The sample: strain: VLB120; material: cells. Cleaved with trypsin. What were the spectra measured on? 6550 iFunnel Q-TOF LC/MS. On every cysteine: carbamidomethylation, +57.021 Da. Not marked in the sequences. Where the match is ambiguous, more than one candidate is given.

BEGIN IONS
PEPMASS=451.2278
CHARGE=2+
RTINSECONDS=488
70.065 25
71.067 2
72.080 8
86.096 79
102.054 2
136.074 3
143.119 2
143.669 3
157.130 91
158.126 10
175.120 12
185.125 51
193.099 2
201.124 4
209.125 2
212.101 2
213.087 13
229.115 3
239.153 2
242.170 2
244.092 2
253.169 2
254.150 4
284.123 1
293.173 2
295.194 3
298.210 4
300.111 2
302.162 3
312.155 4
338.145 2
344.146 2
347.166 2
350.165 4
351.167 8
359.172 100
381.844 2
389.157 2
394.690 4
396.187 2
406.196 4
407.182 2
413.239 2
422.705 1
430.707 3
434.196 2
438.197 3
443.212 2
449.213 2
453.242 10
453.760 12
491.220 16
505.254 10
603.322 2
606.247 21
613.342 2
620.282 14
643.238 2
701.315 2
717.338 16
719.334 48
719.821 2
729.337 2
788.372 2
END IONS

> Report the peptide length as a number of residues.
8 residues.

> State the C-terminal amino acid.
Arginine, written R.

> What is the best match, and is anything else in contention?
LAPDVACR (very likely)

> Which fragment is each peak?
175.120,y(1)
505.254,y(4)
620.282,y(5)
717.338,y(6)
359.172,y(6)++
788.372,y(7)
394.690,y(7)++
185.125,b(2)
389.157,y(3)-NH3
350.165,y(6)-H2O++
213.087,internal PD
284.123,internal APD
312.155,internal PDV
70.065,immonium P
72.080,immonium V
86.096,immonium L/I
71.067,immonium P iso1

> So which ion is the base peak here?
The peak at m/z 359.172 is y(6)++: the last 6 residues (PDVACR), charge 2+.

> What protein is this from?
Sn-glycerol-3-phosphate ABC transporter ATP-binding protein UgpC (ugpC, A0ABR6V4S7), residues 333 to 340.

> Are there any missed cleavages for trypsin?
No missed sites.

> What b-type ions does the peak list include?
b2.